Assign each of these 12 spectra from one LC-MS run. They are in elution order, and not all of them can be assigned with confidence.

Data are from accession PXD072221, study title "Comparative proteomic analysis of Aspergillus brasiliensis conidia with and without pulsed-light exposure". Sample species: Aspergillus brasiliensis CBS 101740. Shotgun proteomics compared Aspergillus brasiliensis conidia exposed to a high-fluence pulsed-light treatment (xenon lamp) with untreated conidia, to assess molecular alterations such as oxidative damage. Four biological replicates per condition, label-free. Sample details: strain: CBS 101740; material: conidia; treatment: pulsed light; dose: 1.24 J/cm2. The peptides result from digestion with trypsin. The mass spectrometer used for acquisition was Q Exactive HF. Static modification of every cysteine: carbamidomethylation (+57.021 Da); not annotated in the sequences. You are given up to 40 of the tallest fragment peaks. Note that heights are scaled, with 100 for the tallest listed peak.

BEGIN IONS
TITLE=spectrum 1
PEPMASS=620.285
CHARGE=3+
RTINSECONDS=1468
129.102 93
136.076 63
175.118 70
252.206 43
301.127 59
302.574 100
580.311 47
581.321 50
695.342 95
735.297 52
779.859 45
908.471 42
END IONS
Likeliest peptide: HYGYDVSENVDKNYR
Match confidence: 0.90
Chemical formula: C81H115N23O28
Explained intensity: 62%
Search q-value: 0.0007
Protein's organism: Aspergillus brasiliensis
Peak assignments: 136.076 is Imm-Y; 175.118 is y1; 301.127 is b2; 580.311 is y4; 695.342 is y5; 735.297 is b6; 779.859 is y13^2+; 908.471 is y7

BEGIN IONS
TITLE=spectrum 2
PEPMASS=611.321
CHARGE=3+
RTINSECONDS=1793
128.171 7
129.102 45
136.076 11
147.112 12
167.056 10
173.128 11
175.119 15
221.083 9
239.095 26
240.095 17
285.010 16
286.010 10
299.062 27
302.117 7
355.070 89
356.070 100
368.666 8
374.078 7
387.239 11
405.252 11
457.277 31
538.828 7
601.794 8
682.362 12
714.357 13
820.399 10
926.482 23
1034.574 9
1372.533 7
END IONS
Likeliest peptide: KYLPGM[+15.9949]SIGFQHPNVK
Match confidence: 0.90
Chemical formula: C84H130N22O22S
Explained intensity: 30%
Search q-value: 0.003
Protein's organism: Aspergillus brasiliensis
Peak assignments: 129.102 is y1-H2O; 136.076 is Imm-Y; 147.112 is y1; 387.239 is b3-H2O; 405.252 is b3; 457.277 is y4; 682.362 is y13-CH4SO^2+; 714.357 is y13^2+; 926.482 is y8

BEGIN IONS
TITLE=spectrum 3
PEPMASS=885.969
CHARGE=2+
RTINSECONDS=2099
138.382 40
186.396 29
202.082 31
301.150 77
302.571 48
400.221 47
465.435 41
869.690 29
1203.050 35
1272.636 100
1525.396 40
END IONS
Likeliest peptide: SNVVVPESAPVTGASQTK
Match confidence: 0.60
Peak assignments: 202.082 is b2; 301.150 is b3; 400.221 is b4; 1272.636 is y13

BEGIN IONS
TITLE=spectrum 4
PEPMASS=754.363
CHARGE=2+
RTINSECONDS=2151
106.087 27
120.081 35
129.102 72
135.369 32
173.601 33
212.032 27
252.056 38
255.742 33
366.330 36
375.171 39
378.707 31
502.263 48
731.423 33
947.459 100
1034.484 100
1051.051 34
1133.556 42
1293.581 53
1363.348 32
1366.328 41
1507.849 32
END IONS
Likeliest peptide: TICVSPYGQPTER
Match confidence: 0.90
Chemical formula: C64H102N18O22S
Explained intensity: 42%
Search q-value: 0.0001
Protein's organism: Aspergillus brasiliensis
Peak assignments: 375.171 is b3; 502.263 is y4; 947.459 is y8; 1034.484 is y9; 1133.556 is y10; 1293.581 is y11

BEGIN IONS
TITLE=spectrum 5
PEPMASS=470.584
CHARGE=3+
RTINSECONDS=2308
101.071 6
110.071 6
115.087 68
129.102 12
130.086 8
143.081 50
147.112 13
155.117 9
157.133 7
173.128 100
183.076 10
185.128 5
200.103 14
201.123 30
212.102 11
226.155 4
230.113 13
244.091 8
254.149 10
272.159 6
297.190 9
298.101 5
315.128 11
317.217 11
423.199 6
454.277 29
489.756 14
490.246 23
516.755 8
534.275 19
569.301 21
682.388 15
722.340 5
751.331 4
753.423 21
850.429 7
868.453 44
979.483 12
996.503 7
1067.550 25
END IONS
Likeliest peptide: AASIAQDALDHGLK
Match confidence: 0.99
Chemical formula: C60H100N18O21
Explained intensity: 92%
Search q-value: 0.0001
Protein's organism: Aspergillus brasiliensis
Peak assignments: 101.071 is Imm-Q; 110.071 is Imm-H; 115.087 is a2; 129.102 is y1-H2O; 130.086 is y1-NH3; 143.081 is b2; 147.112 is y1; 157.133 is int IA-CO; 173.128 is int SI-CO; 185.128 is int IA; 200.103 is int AQ; 201.123 is int SI; 212.102 is b3-H2O; 230.113 is b3; 244.091 is int QD; 254.149 is int ASI-H2O; 272.159 is int ASI; 315.128 is int AQD; 317.217 is y3; 423.199 is int LDHG; 454.277 is y4; 489.756 is y9-H2O^2+; 490.246 is y9-NH3^2+; 534.275 is y10^2+; 569.301 is y5; 682.388 is y6; 753.423 is y7; 850.429 is y8-H2O; 868.453 is y8; 979.483 is y9-NH3; 996.503 is y9; 1067.550 is y10

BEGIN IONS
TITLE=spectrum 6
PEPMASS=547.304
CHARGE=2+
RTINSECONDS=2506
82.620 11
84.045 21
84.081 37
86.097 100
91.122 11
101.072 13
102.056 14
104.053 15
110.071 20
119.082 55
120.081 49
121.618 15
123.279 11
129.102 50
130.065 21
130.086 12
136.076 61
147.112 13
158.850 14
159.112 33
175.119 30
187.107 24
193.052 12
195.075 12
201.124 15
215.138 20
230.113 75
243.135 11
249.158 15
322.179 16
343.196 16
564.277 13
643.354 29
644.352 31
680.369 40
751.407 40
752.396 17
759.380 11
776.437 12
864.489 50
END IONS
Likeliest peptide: TQLAGYLTAR
Match confidence: 0.90
Chemical formula: C48H80N14O15
Explained intensity: 42%
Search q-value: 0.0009
Protein's organism: Aspergillus brasiliensis
Peak assignments: 84.045 is Imm-Q-NH3; 86.097 is Imm-L/I; 101.072 is Imm-Q; 136.076 is Imm-Y; 175.119 is y1; 230.113 is b2; 343.196 is b3; 680.369 is y6; 751.407 is y7; 864.489 is y8

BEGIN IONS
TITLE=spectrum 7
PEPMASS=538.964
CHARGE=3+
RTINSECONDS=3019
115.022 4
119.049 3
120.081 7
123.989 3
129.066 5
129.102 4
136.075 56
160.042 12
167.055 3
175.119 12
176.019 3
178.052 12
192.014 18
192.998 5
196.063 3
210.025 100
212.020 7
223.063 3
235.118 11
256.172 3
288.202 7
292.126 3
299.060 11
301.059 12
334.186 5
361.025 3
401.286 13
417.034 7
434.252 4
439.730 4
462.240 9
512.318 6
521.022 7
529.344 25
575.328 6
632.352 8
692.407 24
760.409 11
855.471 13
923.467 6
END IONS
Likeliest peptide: GAPHVIGQYYQLIR
Match confidence: 0.99
Chemical formula: C75H115N21O19
Explained intensity: 49%
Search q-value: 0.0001
Protein's organism: Aspergillus brasiliensis
Peak assignments: 129.066 is b2; 136.075 is Imm-Y; 175.119 is y1; 235.118 is int PH; 288.202 is y2; 292.126 is int QY; 334.186 is int PHV; 401.286 is y3; 434.252 is a5; 462.240 is b5; 512.318 is y4-NH3; 529.344 is y4; 575.328 is b6; 632.352 is b7; 692.407 is y5; 760.409 is b8; 855.471 is y6; 923.467 is b9

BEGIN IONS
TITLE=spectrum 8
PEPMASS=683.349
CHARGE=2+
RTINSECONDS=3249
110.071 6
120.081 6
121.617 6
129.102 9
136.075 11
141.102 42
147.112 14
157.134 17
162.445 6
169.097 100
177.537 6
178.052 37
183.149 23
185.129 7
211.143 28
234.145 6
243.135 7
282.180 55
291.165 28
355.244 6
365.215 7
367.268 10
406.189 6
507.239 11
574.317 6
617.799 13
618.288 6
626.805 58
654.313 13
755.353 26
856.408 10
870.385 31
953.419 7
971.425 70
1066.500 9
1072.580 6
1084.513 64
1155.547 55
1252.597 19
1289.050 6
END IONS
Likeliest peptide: IPALTDTFTDGSK
Match confidence: 0.99
Chemical formula: C60H96N14O22
Explained intensity: 85%
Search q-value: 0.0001
Protein's organism: Aspergillus brasiliensis
Peak assignments: 120.081 is Imm-F; 129.102 is y1-H2O; 141.102 is int PA-CO; 147.112 is y1; 157.134 is int AL-CO; 169.097 is int PA; 183.149 is a2; 185.129 is int AL; 211.143 is b2; 234.145 is y2; 282.180 is b3; 291.165 is y3; 406.189 is y4; 507.239 is y5; 617.799 is y12-H2O^2+; 618.288 is y12-NH3^2+; 626.805 is y12^2+; 654.313 is y6; 755.353 is y7; 870.385 is y8; 953.419 is y9-H2O; 971.425 is y9; 1066.500 is y10-H2O; 1084.513 is y10; 1155.547 is y11; 1252.597 is y12

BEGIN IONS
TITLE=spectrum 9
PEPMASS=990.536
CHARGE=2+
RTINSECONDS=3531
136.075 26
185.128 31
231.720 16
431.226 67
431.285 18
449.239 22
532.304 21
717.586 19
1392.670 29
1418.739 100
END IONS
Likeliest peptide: AIYTLPVNSSSTTISGQIK
Match confidence: 0.60
Peak assignments: 136.075 is Imm-Y; 185.128 is b2; 431.226 is b4-H2O; 449.239 is b4; 532.304 is y5; 1418.739 is y14

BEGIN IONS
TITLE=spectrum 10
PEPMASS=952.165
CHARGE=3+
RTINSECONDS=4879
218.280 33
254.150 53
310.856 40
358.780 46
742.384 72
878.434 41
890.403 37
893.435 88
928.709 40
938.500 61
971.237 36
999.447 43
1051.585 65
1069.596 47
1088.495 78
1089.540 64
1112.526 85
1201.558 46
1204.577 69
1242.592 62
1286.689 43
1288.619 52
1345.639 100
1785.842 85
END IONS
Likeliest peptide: ASHLAYVLTIPETIGSIQEDFGLHSR
Match confidence: 0.60
Peak assignments: 742.384 is b7; 893.435 is y16^2+; 938.500 is b9-H2O; 1051.585 is b10-H2O; 1069.596 is b10; 1088.495 is y9; 1288.619 is y11; 1345.639 is y12

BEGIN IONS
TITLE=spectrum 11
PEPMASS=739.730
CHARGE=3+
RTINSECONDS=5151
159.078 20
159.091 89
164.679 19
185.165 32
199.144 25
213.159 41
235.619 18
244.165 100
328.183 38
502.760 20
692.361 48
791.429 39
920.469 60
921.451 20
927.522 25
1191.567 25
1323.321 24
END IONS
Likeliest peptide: VLDIGTGTGLWAIEVGDLYPK
Match confidence: 0.90
Chemical formula: C103H161N23O31
Explained intensity: 73%
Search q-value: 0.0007
Protein's organism: Aspergillus brasiliensis
Peak assignments: 159.091 is Imm-W; 185.165 is a2; 213.159 is b2; 244.165 is y2; 328.183 is b3; 692.361 is y6; 791.429 is y7; 920.469 is y8; 927.522 is b10

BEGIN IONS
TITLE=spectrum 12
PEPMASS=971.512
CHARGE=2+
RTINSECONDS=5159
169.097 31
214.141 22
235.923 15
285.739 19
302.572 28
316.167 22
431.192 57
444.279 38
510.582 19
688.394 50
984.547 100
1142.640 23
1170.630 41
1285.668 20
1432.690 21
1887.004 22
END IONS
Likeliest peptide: LDIPAFDWPQAPFPSLK
Match confidence: 0.90
Chemical formula: C95H136N20O24
Explained intensity: 68%
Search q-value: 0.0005
Protein's organism: Aspergillus brasiliensis
Peak assignments: 169.097 is int PA; 316.167 is int PAF; 431.192 is int PAFD; 444.279 is y4; 688.394 is y6; 984.547 is y9; 1170.630 is y10; 1285.668 is y11